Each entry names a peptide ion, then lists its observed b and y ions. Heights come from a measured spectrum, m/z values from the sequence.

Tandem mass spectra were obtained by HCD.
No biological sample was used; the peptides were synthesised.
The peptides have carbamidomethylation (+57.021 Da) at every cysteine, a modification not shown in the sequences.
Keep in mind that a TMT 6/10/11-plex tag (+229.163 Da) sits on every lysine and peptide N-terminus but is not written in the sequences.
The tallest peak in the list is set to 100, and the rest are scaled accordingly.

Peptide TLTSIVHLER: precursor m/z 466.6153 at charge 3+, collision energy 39
175.119 41 y1
277.656 61 y4^2
304.162 17 y2
327.190 8 y5^2
331.218 25 b1
417.246 63 y3
444.302 29 b2
491.300 1 b7^2
545.350 39 b3
554.305 91 y4
632.382 100 b4
653.373 45 y5
745.466 27 b5
766.457 5 y6
844.534 10 b6
853.489 5 y7
954.537 3 y8

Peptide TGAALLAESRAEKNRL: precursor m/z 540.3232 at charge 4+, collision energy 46
132.102 6 y1
288.203 2 y2
331.218 6 b1
380.256 4 y4^2
388.239 14 b2
401.577 10 y8^3
459.276 59 b3
468.270 5 y10^3
480.295 6 y6^2
505.965 2 y11^3
530.314 100 b4
601.862 8 y8^2
624.363 7 b14^3
643.398 42 b5
666.383 3 y9^2
701.902 16 y10^2
756.482 7 b6
758.444 9 y11^2
814.986 5 y12^2
827.519 4 b7
850.504 4 y13^2
914.534 5 y15^2
956.561 3 b8

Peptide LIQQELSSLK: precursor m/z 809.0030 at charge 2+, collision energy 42
343.254 100 b1
376.276 43 y1
456.338 44 b2
489.360 15 y2
576.392 17 y3
584.397 28 b3
663.424 21 y4
712.456 16 b4
776.508 12 y5
841.498 23 b5
905.551 7 y6
954.582 7 b6
1033.609 5 y7
1041.614 5 b7
1128.646 2 b8
1161.668 3 y8
1274.752 3 y9

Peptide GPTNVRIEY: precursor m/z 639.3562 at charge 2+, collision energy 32
182.081 8 y1
287.192 31 b1
311.124 4 y2
427.756 75 b6^2
484.298 11 b7^2
485.292 18 b3
548.819 100 b8^2
580.309 8 y4
599.335 70 b4
679.377 8 y5
698.403 29 b5
793.420 8 y6
894.468 5 y7
991.521 49 y8

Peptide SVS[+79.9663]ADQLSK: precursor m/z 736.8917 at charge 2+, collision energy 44
317.202 100 b1
376.276 50 y1
416.271 31 b2
463.308 59 y2
576.392 25 y3
704.450 29 y4
819.477 8 y5
890.514 5 y6

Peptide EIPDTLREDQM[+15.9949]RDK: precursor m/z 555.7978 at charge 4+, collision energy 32
376.276 7 y1
461.753 33 y5^2
472.297 13 b2
512.938 100 y10^3
649.843 40 b9^2
684.377 47 b4

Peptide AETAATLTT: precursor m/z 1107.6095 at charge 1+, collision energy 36
221.113 1 y2
301.207 28 b1
430.250 63 b2
531.298 78 b3
602.335 100 b4
673.372 88 b5
774.419 54 b6
887.504 11 b7
988.551 4 b8

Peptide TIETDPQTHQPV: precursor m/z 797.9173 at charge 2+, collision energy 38
118.086 10 y1
215.139 39 y2
331.218 39 b1
444.302 27 b2
573.345 45 b3
626.822 52 b9^2
674.392 33 b4
690.852 68 b10^2
806.416 18 y7
886.472 13 b6
1014.531 100 b7
1115.578 86 b8

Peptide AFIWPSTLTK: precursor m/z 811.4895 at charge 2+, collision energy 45
301.207 100 b1
376.276 21 y1
448.276 91 b2
477.323 16 y2
561.360 31 b3
590.407 6 y3
691.455 4 y4
747.439 5 b4
778.487 4 y5
875.540 13 y6
1061.619 2 y7